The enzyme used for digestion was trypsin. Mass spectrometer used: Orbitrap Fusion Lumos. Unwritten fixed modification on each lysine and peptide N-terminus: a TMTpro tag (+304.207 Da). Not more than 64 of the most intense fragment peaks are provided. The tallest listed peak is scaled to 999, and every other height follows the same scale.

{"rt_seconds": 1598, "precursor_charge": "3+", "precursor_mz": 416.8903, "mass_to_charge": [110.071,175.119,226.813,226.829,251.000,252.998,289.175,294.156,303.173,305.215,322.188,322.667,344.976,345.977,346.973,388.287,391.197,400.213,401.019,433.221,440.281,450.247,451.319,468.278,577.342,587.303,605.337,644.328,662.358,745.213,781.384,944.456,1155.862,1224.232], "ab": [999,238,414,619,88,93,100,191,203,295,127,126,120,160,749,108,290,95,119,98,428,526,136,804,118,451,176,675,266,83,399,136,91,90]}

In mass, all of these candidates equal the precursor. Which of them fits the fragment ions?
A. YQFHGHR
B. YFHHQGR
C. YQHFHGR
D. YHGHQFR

D, namely YHGHQFR.

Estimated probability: 99%
Peak annotations:
imm H 110.071
y1 175.119
y4^2 294.156
b2^2 303.173
tag ion 305.215
y2 322.188
y5^2 322.667
y6^2 391.197
b4^2 400.213
y3-NH3 433.221
a1 440.281
y3 450.247
b1 468.278
a2 577.342
y4 587.303
b2 605.337
y5 644.328
b3 662.358
y6 781.384